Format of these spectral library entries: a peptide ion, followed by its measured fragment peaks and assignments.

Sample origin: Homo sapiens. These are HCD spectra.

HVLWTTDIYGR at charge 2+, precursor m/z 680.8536
<peaks>
101.0713 4
110.0716 83 <imm H>
118.7380 2
120.0809 17
129.1025 22
130.0653 2
130.0871 3
136.0756 16 <imm Y>
138.0664 10
147.1129 7
157.1335 2
159.0912 7 <imm W>
164.1180 6
166.0605 2
175.1187 15 <y1>
183.1490 2
185.1648 10 <int VL-CO>
191.1176 2
197.1281 2
199.1451 2
199.1794 2
209.1396 100 <a2>
213.1591 3 <int VL>
219.1125 2
223.1552 9
227.1777 2
237.1343 92 <b2>
249.1596 4 <int IY-CO>
251.1511 4
254.1484 2
258.1452 3
260.1981 6
277.1542 8 <int IY>
279.1453 6
332.2080 35 <b3-H2O>
350.2183 14 <b3>
354.2099 2
371.2290 2
395.2037 2 <y3>
506.2490 2 <y8(2+)>
508.2885 21 <y4>
523.3262 2
524.2602 2
581.6003 2
581.8284 2
617.2880 2
623.3094 3 <y5>
628.3658 3
671.8406 4
674.8448 2
685.3447 10
688.3978 2
724.3623 9 <y6>
744.4140 2
790.3721 3
792.3962 4
797.3958 7
825.4125 25 <y7>
877.3924 4
893.5146 3
897.4376 2
905.4642 3
910.4647 2
968.4650 3
1011.4911 40 <y8>
1018.5319 3
1019.5077 3
1081.5297 3
1124.5748 98 <y9>
1223.6371 19 <y10>
1225.6154 2
1273.6146 3
</peaks>
Chance of being right: 99%

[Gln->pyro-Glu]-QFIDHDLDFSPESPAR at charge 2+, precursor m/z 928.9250
<peaks>
129.1024 33
130.0867 9
136.0762 48
143.1182 6
147.1131 21
155.0817 8
159.0918 8
175.1193 32 <y1>
183.1125 8
183.1494 21
185.0923 18 <int SP>
185.1652 7
187.0720 7
197.1286 7
201.1235 17 <int ID-CO>
211.1438 21
215.1398 9
225.0980 24 <int DH-CO>
226.1184 20
227.1024 17 <int PE>
228.1346 8
229.1182 20 <int ID>
242.1133 16
243.1339 8
244.0920 8
244.1289 19
244.1660 7
253.0939 36 <int DH>
258.1445 15
294.1803 9
297.1562 9
326.1763 28 <y3-NH3>
329.1822 6
343.2082 23 <y3>
358.1613 24
368.1201 22 <int DHD>
370.2117 8
373.1861 9
390.1970 9
391.1975 21
400.2254 6
405.2142 7
430.2411 65 <y4>
443.2616 55
481.2083 7 <int IDHD>
492.2403 7
546.3301 9
584.3106 7
596.2830 45 <a5>
608.3004 7
624.2764 44 <b5>
639.3006 7 <y6-NH3>
655.3396 25
656.3394 96 <y6>
685.8212 9 <y12(2+)>
706.4327 17
721.2894 9 <b6-H2O>
739.3052 100 <b6>
743.3671 62 <y7>
793.4194 7
810.4589 7
852.3839 28 <b7>
874.5010 7
890.4370 89 <y8>
907.4597 8
916.4479 20
920.4266 17 <p-NH3(2+)>
945.5406 7
949.4214 8 <b8-H2O>
967.4221 66 <b8>
983.5762 8
1005.4680 71 <y9>
1029.5406 8
1058.6265 8
1087.4927 9
1110.6326 15
1114.4896 16 <b9>
1118.5498 64 <y10>
1129.6832 8
1130.6748 8
1142.6191 22
1183.4978 10 <b10-H2O>
1185.6476 7
1201.5115 17 <b10>
1202.5369 7
1216.5406 21 <y11-NH3>
1233.5681 86 <y11>
1235.5681 8
1276.5493 18
1277.7357 20
1278.7444 26
1370.6366 19 <y12>
1371.6189 7
1463.7965 16
1464.7927 16
1467.7816 18
1485.6652 7 <y13>
1563.7738 9
1564.7577 16
1612.9342 7
</peaks>
Chance of being right: 99%

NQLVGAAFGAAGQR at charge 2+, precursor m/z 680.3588
<peaks>
102.0550 1
110.0712 3
112.0868 1 <imm R-NH3>
115.0503 3
120.0807 5 <imm F>
129.0655 2 <int GA>
129.1021 7
130.0865 1
132.0766 22
136.0755 4
147.1126 4
167.0922 2
175.1188 8 <y1>
181.0612 1
183.1488 1
184.0720 1
185.1647 4 <int LV-CO>
193.0974 1
197.1287 1
198.0874 1
199.1798 1
200.1392 2
209.0554 5
211.1436 1
213.1598 3 <int LV>
215.1139 3 <a2>
221.0926 1
225.0982 2 <b2-H2O>
226.0820 20 <b2-NH3>
228.1336 1 <int VGA>
230.1564 1
234.1445 1
242.1508 1 <int QL>
243.1086 80 <b2>
247.1274 1
259.1429 2
262.1402 2
269.1239 1
270.1806 3 <int LVG>
280.1767 1
288.2030 2
293.1605 1
294.1447 1
297.1561 2
308.1716 2
311.1714 4
321.1549 3
322.1399 2
328.1982 1 <a3>
338.1819 3 <b3-H2O>
339.1662 9 <b3-NH3>
343.1722 2 <y3-NH3>
347.1696 1 <int GAAF>
349.1721 4
356.1927 38 <b3>
360.1989 2 <y3>
379.2081 1
392.2170 1
410.2393 1
414.2082 1 <y4-NH3>
431.2364 3 <y4>
434.2460 1
455.2617 2 <b4>
475.2306 1
478.2310 1
495.2534 1 <b5-NH3>
502.2718 2 <y5>
508.2737 1
542.2665 2 <y6-NH3>
559.2942 12 <y6>
566.2885 1 <b6-NH3>
609.3232 8
614.3289 1
623.2899 3
635.3031 12
637.3298 2 <b7-NH3>
663.3086 1
689.3340 1 <y7-NH3>
706.3628 15 <y7>
777.3997 18 <y8>
848.4373 13 <y9>
887.4503 2
888.4334 2 <y10-NH3>
905.4594 100 <y10>
912.4448 1
913.4423 2
1004.5267 58 <y11>
1014.5092 2
1117.6093 34 <y12>
1127.5945 1
</peaks>
Chance of being right: 99%

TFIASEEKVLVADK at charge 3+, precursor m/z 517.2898
<peaks>
120.0815 22 <imm F>
129.1029 16 <y1-H2O>
130.0870 9 <y1-NH3>
132.0811 2
136.0761 2
147.1134 12 <y1>
155.1186 7
157.1343 7 <int IA-CO>
158.0971 5
159.0773 2 <int AS>
160.1126 2
175.1197 2
176.1079 7
177.1023 8
185.1292 8 <int IA>
185.1652 3 <int VL-CO>
189.0874 2 <int SE-CO>
199.0721 2 <int SE-H2O>
199.1813 4
201.1251 2
203.1211 6
213.1612 3 <int VL>
217.0815 4 <int SE>
221.1294 100 <a2>
226.1187 3
231.1163 2 <b2-H2O>
233.1658 6 <int FI-CO>
240.1344 4 <int EK-H2O>
244.0944 2
244.1298 2 <y2-H2O>
249.1243 20 <b2>
254.1507 2
256.1661 3
258.1464 2 <int EK>
259.0935 2 <int EE>
261.1608 2 <int FI>
262.1413 11 <y2>
270.1080 3
329.1942 2
333.1778 14 <y3>
346.1271 3 <int SEE>
357.2147 2 <int EKV>
362.2102 1 <b3>
417.1620 2 <int ASEE>
432.2468 9 <y4>
442.2673 3 <y8-H2O(2+)>
506.7895 3 <y9-H2O(2+)>
537.3174 2
545.3307 11 <y5>
550.3034 1 <y10-H2O(2+)>
555.2800 2
559.3113 10 <y10(2+)>
571.3223 3
573.2894 2
585.8268 2 <y11-H2O(2+)>
594.8289 16 <y11(2+)>
640.3130 1
642.3634 2 <y12-H2O(2+)>
644.3250 2
644.4072 11 <y6>
651.3719 8 <y12(2+)>
651.8732 10 <y12(2+)+i>
686.3694 4
725.4110 1
739.4072 2
757.4109 5
772.4965 7 <y7>
785.4330 6
803.3774 4
856.4748 3
870.4978 2
884.4875 5
901.5356 6 <y8>
969.5602 2
1012.5785 2 <y9-H2O>
1030.5839 3 <y9>
1117.6134 8 <y10>
1188.6582 2 <y11>
1189.6656 3 <y11+i>
</peaks>
Chance of being right: 99%

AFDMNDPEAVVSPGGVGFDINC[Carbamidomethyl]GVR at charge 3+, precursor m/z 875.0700
<peaks>
183.0783 4
183.1118 5
185.0924 5
187.1078 5
187.1448 8
191.1183 10 <a2>
197.1279 6
199.1073 6
199.1808 8
201.0860 5
201.1233 10
209.0910 5
211.1443 8
212.1031 31 <int PGG>
213.0874 7
215.1396 13
216.0987 9
217.1343 10
218.2841 5
218.9832 5
220.1084 6
226.1187 6
227.1022 20
227.1760 7
229.1177 8
230.1127 5
233.1659 6
237.1337 25
240.1335 5
242.5004 5
243.1339 10
244.1664 13
253.7033 5
261.1588 5
263.1024 8
270.1813 21 <int AVV>
280.1657 9
283.1759 10
284.1246 6
285.1553 5
298.1405 22 <int PEA>
299.1378 5
300.1557 7 <int EAV>
311.1703 9 <int PGGV>
334.1398 13 <b3>
340.1964 5
368.1919 8 <int PGGVG>
369.2167 7
370.2125 8
379.1976 9
386.2057 10
391.1969 5
398.2066 9
414.1972 11
458.3306 6
496.0025 5
512.2374 9
537.2906 7
559.2718 7
583.2991 6
596.3460 6
605.2802 24 <y5>
630.2863 24
674.3245 40 <y13(2+)>
694.2464 8 <b6>
718.3628 40 <y6>
727.3620 6
833.3998 27 <y7>
845.4492 12
846.4548 34
857.4217 8
864.4037 7
865.3958 10
934.4926 8
940.4692 8
960.4719 8
961.4812 8
980.4638 30 <y8>
985.4576 6
991.3853 10 <b9>
1037.4827 100 <y9>
1039.4987 9
1096.6036 8
1107.5477 21
1108.5514 32
1189.5295 12 <b11>
1192.6631 12
1193.5864 8 <y11>
1220.6388 8
1235.6232 8
1250.5924 23 <y12>
1256.6731 10
1272.6796 10
1347.6461 51 <y13>
1364.6501 9
1434.6871 22 <y14>
2610.7998 8
</peaks>
Chance of being right: 99%